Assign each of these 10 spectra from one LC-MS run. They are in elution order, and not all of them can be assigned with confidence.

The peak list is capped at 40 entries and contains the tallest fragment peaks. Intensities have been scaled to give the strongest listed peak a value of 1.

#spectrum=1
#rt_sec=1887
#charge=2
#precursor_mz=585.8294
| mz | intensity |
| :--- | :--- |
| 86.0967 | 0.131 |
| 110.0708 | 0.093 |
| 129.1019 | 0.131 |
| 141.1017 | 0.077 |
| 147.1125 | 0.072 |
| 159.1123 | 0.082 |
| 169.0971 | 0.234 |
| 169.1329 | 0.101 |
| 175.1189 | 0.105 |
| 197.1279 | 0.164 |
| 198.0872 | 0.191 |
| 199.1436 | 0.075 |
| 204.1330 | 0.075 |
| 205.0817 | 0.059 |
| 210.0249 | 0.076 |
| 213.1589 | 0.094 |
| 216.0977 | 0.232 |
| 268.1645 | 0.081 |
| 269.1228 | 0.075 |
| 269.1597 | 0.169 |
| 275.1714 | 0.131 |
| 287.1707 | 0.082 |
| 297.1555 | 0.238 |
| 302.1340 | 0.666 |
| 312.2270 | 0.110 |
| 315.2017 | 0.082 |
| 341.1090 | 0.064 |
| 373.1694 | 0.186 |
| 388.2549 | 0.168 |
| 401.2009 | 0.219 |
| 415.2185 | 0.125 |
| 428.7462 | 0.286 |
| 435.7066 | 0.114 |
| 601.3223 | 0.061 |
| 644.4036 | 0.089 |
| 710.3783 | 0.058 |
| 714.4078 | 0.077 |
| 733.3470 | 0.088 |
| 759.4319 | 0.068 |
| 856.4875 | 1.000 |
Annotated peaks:
mz,ion
147.1125,y1 +K
644.4036,y7
759.4319,y8 +D
856.4875,y9 +P
428.7462,y9++
216.0977,b3 +GAS
129.1019,y1-H2O
315.2017,y3-NH3
198.0872,b3-H2O
297.1555,b4-H2O
Top candidate: GASVPDAVAAGKK (strong, 90%)
Modified residues: none | Molecular formula: C50H87N15O17 | Precursor mass error: +3.3 ppm | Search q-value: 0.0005 | Order not shown by the fragments: G1-S3, A7-K12

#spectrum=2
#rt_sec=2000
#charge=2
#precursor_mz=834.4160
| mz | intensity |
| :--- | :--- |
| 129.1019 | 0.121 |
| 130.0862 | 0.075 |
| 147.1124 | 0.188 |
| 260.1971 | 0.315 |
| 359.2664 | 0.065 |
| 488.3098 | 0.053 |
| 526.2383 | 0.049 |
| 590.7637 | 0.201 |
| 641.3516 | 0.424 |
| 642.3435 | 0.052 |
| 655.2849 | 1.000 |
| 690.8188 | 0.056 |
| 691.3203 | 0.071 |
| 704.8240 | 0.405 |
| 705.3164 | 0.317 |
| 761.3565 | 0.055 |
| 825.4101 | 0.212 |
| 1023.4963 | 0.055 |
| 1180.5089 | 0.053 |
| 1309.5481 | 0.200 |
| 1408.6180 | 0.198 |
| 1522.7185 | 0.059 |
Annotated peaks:
mz,ion
147.1124,y1 +K
260.1971,y2 +I
359.2664,y3 +V
488.3098,y4 +E
641.3516,y10++
526.2383,b9++
1180.5089,b10 +E
590.7637,b10++
1309.5481,b11 +E
655.2849,b11++
1408.6180,b12 +V
704.8240,b12++
761.3565,b13++ +I
129.1019,y1-H2O
130.0862,y1-NH3
825.4101,precursor-H2O++
Top candidate: AAEDHREEIEEVIK (strong, 90%)
Modified residues: none | Molecular formula: C70H114N20O27 | Precursor mass error: +0.7 ppm | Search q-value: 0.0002 | Order not shown by the fragments: A1-D4, H5-I9

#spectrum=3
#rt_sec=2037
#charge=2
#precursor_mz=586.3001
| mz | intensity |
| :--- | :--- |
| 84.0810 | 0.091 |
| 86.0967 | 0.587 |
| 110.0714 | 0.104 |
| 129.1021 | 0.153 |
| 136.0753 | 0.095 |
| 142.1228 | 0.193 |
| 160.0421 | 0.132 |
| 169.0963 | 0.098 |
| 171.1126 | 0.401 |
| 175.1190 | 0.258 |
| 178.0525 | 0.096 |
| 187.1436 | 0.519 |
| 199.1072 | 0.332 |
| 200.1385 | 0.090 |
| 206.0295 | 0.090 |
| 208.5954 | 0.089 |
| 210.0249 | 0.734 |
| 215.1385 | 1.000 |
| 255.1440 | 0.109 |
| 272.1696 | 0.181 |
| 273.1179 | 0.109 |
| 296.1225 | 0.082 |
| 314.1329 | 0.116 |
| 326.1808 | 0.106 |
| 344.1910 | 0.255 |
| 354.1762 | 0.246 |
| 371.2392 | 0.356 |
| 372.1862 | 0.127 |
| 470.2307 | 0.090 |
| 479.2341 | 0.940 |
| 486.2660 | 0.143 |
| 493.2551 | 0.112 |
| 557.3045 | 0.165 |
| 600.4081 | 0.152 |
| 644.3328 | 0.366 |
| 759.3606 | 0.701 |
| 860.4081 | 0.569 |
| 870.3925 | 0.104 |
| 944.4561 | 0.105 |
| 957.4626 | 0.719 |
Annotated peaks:
mz,ion
175.1190,y1 +R
272.1696,y2 +P
371.2392,y3 +V
486.2660,y4 +D
557.3045,y5 +A
644.3328,y6 +S
759.3606,y7 +D
860.4081,y8 +T
957.4626,y9 +P
479.2341,y9++
215.1385,b2 +IT
255.1440,y2-NH3
470.2307,y9-H2O++
187.1436,a2
171.1126,internal TP-CO
199.1072,internal TP
296.1225,internal PTD-H2O
314.1329,internal PTD
86.0967,imm(L/I)
Top candidate: ITPTDSADVPR (very strong, 99%)
Modified residues: none | Molecular formula: C49H82N14O19 | Precursor mass error: -2.1 ppm | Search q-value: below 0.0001 | Order not shown by the fragments: I1-T2

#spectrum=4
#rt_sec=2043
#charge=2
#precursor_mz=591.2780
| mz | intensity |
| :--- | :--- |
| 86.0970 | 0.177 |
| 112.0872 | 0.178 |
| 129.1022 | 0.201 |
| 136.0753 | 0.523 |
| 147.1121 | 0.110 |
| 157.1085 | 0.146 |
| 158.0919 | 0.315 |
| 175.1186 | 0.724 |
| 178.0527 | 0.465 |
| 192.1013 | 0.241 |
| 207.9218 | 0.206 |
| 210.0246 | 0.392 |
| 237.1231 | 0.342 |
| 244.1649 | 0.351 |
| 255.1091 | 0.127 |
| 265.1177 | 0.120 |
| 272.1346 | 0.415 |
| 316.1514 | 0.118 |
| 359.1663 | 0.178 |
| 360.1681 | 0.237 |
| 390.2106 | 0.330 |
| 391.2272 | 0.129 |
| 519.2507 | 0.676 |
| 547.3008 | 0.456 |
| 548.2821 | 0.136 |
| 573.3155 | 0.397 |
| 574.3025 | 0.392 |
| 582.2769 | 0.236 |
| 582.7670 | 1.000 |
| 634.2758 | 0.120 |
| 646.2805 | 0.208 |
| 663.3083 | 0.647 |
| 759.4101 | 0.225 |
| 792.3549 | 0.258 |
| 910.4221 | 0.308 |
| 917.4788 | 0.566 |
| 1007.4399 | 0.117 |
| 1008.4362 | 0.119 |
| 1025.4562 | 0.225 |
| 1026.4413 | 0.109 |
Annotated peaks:
mz,ion
175.1186,y1 +R
390.2106,y4 +TGG
519.2507,y5 +E
634.2758,y6 +D
910.4221,y8 +YL
1025.4562,y9 +D
272.1346,b2 +RD
548.2821,b4 +YL
663.3083,b5 +D
792.3549,b6 +E
1007.4399,b9 +TGG
157.1085,y1-H2O
158.0919,y1-NH3
255.1091,b2-NH3
646.2805,b5-NH3
582.2769,precursor-H2O++
582.7670,precursor-NH3++
86.0970,imm(L/I)
112.0872,imm(R-NH3)
136.0753,imm(Y)
1008.4362,b9 isotope
Top candidate: RDYLDETGGR (strong, 90%)
Modified residues: none | Molecular formula: C48H76N16O19 | Precursor mass error: -4.9 ppm | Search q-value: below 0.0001 | Order not shown by the fragments: Y3-L4, T7-G9

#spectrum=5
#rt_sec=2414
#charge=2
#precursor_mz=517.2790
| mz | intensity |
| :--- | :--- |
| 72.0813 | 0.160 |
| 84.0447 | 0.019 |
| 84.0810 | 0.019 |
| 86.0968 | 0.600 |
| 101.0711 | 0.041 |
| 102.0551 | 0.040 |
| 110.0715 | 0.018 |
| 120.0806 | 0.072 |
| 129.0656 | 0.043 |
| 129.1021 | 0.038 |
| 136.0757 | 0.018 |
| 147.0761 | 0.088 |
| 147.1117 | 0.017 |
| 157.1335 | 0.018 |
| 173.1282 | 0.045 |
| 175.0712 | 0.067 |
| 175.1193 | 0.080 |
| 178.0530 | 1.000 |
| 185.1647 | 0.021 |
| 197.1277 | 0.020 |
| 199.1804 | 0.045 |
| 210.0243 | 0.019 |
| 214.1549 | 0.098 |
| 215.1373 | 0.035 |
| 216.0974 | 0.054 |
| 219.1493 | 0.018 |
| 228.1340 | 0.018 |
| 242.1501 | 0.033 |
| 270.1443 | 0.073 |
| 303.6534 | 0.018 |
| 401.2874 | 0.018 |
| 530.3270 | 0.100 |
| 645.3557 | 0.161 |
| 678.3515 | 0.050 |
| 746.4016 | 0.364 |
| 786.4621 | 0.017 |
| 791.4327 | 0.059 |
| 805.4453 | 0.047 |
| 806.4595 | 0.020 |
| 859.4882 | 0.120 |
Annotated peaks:
mz,ion
175.1193,y1 +R
401.2874,y3 +LI
530.3270,y4 +E
645.3557,y5 +D
746.4016,y6 +T
859.4882,y7 +L
175.0712,b2 +SS
270.1443,b3-H2O
147.0761,a2
197.1277,internal LT-H2O
215.1373,internal LT
84.0447,imm(E-H2O)
86.0968,imm(L/I)
102.0551,imm(E)
Top candidate: SSLTDELIR (very strong, 99%)
Modified residues: none | Molecular formula: C43H76N12O17 | Precursor mass error: -1.6 ppm | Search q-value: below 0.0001 | Order not shown by the fragments: none

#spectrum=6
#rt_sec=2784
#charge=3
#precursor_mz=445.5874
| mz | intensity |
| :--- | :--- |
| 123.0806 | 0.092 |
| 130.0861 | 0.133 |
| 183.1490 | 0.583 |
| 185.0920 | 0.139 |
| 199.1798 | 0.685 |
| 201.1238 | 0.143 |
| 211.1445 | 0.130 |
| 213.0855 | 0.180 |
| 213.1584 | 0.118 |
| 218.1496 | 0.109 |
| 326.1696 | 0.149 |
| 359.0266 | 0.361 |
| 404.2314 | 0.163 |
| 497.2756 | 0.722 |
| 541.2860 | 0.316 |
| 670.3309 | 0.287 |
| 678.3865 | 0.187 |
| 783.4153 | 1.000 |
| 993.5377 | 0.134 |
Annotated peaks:
mz,ion
218.1496,y2 +AK
404.2314,y3 +W
541.2860,y4 +H
670.3309,y5 +E
783.4153,y6 +L
993.5377,y8 +PI
497.2756,y8++
130.0861,y1-NH3
201.1238,y2-NH3
199.1798,a2
183.1490,internal PI-CO
185.0920,internal DP-CO
211.1445,internal PI
213.0855,internal DP
326.1696,internal LDP
Top candidate: ILDPILEHWAK (very strong, 99%)
Modified residues: none | Molecular formula: C64H99N15O16 | Precursor mass error: +0.7 ppm | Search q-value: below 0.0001 | Order not shown by the fragments: I1-D3, P4-I5, A10-K11

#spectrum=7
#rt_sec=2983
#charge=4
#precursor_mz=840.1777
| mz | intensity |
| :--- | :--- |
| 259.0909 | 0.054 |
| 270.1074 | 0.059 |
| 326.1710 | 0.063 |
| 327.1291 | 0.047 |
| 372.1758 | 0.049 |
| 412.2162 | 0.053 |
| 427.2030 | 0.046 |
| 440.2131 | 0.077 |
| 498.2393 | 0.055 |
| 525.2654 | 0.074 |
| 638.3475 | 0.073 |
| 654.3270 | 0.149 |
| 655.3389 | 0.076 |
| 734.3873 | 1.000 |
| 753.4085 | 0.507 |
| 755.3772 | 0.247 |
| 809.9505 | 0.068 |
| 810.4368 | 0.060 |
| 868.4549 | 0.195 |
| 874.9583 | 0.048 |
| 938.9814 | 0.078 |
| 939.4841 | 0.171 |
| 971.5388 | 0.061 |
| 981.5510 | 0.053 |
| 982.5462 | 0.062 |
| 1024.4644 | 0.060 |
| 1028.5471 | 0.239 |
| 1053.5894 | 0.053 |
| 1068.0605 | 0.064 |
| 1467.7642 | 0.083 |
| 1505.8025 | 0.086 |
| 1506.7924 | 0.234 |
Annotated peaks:
mz,ion
427.2030,y3 +HDR
498.2393,y4 +A
654.3270,y6 +GV
755.3772,y7 +T
868.4549,y8 +I
981.5510,y9 +L
655.3389,y12++ +EQA
1505.8025,y14 +PV
753.4085,y14++
809.9505,y15++ +I
938.9814,y17++ +EE
1024.4644,b10
326.1710,internal PVE
372.1758,internal IEE
525.2654,internal PVEQA
638.3475,internal PVEQAL
939.4841,y17++ isotope
982.5462,y9 isotope
Top candidate: SSYSDKPGTTVTGSIEEIPVEQALITGVAHDR (strong, 90%)
Modified residues: none | Molecular formula: C144H233N39O53 | Precursor mass error: +2.4 ppm | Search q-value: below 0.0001 | Order not shown by the fragments: S1-T10, V11-I15, P19-V20, E21-A23, G27-V28, H30-R32

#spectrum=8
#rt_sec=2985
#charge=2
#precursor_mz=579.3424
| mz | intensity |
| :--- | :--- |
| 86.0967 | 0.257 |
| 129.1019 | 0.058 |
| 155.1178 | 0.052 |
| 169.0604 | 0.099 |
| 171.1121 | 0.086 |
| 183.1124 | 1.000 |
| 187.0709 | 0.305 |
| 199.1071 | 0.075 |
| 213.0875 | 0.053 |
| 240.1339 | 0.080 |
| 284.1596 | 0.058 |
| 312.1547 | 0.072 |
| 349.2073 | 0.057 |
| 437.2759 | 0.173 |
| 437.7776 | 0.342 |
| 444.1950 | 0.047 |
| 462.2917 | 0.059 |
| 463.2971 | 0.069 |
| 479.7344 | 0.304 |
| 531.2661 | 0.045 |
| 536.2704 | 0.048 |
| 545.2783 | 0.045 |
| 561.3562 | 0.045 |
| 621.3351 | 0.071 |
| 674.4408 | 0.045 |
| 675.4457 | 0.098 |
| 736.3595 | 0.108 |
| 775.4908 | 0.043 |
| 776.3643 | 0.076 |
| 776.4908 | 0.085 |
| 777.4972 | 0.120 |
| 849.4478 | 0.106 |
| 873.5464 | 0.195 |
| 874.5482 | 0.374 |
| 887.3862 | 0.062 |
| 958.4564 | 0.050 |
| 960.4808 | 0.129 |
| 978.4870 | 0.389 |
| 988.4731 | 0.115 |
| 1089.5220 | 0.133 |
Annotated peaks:
mz,ion
349.2073,y3 +TTK
462.2917,y4 +L
561.3562,y5 +V
674.4408,y6 +L
775.4908,y7 +T
187.0709,b2 +EG
129.1019,y1-H2O
169.0604,b2-H2O
86.0967,imm(L/I)
Top candidate: EGVPTLVLTTK (very strong, 99%)
Modified residues: none | Molecular formula: C52H92N12O17 | Precursor mass error: -0.1 ppm | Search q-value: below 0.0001 | Order not shown by the fragments: E1-G2, V3-P4, T9-K11

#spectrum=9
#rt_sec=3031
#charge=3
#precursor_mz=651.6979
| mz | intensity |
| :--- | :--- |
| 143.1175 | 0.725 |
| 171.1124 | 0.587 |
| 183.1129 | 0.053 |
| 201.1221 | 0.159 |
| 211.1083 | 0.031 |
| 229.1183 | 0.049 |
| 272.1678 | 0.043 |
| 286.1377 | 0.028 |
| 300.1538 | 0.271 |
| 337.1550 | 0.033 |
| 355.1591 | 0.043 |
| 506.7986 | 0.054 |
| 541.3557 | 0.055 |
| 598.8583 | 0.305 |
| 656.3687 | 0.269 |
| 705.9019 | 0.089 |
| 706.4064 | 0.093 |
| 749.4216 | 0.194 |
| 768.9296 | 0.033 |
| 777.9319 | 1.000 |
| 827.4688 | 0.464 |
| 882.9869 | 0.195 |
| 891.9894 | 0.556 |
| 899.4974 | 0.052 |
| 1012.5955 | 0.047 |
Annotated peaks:
mz,ion
272.1678,y2 +PR
541.3557,y4 +LR
899.4974,y8
1012.5955,y9 +I
506.7986,y9++
598.8583,y11++ +AI
656.3687,y12++ +D
705.9019,y13++ +V
749.4216,y14++ +S
777.9319,y15++ +G
827.4688,y16++ +V
891.9894,y17++ +E
171.1124,b2 +AV
300.1538,b3 +E
768.9296,y15-H2O++
882.9869,y17-H2O++
143.1175,a2
183.1129,internal IS-H2O
201.1221,internal IS
211.1083,internal VE-H2O
229.1183,internal VE
286.1377,internal EVG
706.4064,y13++ isotope
Top candidate: AVEVGSVDAIISAAELRPR (very strong, 99%)
Modified residues: none | Molecular formula: C84H145N25O28 | Precursor mass error: +1.4 ppm | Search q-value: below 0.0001 | Order not shown by the fragments: A1-V2, A9-I10, S12-E15, L16-R17, P18-R19

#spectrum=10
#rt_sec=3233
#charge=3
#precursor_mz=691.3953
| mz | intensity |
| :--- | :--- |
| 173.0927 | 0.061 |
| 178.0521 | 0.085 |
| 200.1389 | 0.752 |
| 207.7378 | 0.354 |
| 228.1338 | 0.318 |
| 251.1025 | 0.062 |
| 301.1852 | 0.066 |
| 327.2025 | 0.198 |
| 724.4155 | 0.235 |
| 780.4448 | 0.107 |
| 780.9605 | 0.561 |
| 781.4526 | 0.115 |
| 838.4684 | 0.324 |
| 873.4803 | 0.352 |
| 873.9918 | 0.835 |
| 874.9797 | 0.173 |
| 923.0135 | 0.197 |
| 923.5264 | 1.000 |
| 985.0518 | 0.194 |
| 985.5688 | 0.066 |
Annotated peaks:
mz,ion
985.5688,y9
780.4448,y14++
873.4803,y16++ +AD
923.0135,y17++ +V
228.1338,b2 +NL
327.2025,b3 +V
200.1389,a2
Top candidate: NLVADLGTFRPTFVVAVPR (weak, 60%); alternatively something else (weak, 40%)

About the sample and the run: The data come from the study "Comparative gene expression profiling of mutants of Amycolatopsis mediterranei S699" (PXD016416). The sample was taken from Amycolatopsis mediterranei S699. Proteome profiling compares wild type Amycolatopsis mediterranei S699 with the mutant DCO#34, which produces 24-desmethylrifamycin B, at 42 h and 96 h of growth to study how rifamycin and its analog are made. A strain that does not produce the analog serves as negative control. Sample conditions: material: cells. enzyme=trypsin. The mass spectrometer used for acquisition was Q Exactive.